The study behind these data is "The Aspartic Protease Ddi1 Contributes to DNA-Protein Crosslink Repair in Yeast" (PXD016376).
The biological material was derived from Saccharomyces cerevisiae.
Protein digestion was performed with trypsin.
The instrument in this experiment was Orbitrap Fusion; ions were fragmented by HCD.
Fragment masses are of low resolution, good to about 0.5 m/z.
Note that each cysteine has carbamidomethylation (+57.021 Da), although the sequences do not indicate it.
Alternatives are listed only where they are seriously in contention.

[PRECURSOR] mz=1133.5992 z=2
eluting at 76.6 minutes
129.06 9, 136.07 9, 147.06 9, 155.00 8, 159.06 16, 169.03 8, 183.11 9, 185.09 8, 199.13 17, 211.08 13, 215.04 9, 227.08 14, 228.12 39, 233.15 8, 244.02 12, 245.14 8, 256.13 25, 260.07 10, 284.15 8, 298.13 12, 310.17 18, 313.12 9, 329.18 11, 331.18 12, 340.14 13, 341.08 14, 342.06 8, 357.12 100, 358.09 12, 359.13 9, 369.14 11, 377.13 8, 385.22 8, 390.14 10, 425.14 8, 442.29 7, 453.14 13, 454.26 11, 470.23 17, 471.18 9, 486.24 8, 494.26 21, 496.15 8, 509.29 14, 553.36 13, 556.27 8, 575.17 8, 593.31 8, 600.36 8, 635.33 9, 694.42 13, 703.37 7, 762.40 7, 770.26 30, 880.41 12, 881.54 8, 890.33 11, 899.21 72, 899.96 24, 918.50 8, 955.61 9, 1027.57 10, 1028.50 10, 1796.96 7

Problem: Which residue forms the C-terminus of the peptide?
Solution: Lysine (K).

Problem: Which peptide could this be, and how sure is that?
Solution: INELPGWSQTLFWTVYALK
Reliability: 0.99

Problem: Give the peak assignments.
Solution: 129.06: y1-H2O | 136.07: immonium Y | 147.06: y1 | 159.06: immonium W | 211.08: b2-NH3 | 228.12: b2 | 260.07: y2 | 313.12: y3-H2O | 329.18: a3 | 331.18: y3 | 340.14: b3-NH3 | 357.12: b3 | 358.09: b3 iso1 | 442.29: a4 | 453.14: b4-NH3 | 470.23: b4 | 494.26: y4 | 593.31: y5 | 694.42: y6 | 880.41: y7 or b8-NH3 | 899.21: y15++ | 955.61: y16++ | 1027.57: y8 | 1796.96: y15